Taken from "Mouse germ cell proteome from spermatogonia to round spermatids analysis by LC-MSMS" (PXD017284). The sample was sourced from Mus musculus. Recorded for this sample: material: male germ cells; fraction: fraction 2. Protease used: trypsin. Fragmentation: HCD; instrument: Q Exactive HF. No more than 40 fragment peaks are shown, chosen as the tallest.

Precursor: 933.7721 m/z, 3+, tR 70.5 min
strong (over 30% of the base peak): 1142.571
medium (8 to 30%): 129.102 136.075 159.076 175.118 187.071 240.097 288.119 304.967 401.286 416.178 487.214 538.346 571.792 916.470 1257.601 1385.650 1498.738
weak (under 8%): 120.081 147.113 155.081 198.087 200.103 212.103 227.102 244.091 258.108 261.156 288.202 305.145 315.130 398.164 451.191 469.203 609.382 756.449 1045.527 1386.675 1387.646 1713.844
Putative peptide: TGEQAQGTQGQGSALQDPEC[Carbamidomethyl]FAHLLR (confidence 99%)
PTMs: carbamidomethylation on C20
Molecular formula: C116H183N37O42S
Error: -3.5 ppm
Share of listed intensity explained: 84%
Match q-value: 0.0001
Species: Mus musculus
Precursor neutral mass: 2798.294 Da
Marked peaks: 175.118: y1, 288.202: y2, 401.286: y3, 538.346: y4, 609.382: y5, 756.449: y6, 916.470: y7, 1045.527: y8, 1142.571: y9, 571.792: y9^2, 1257.601: y10, 1385.650: y11, 1498.738: y12, 1713.844: y15, 159.076: b2, 288.119: b3, 416.178: b4, 487.214: b5, 398.164: b4-H2O, 469.203: b5-H2O, 187.071: internal GE, 200.103: internal QA, 227.102: internal PE, 240.097: internal EQ-H2O, 244.091: internal QD, 258.108: internal EQ, 315.130: internal GEQ, 120.081: F immonium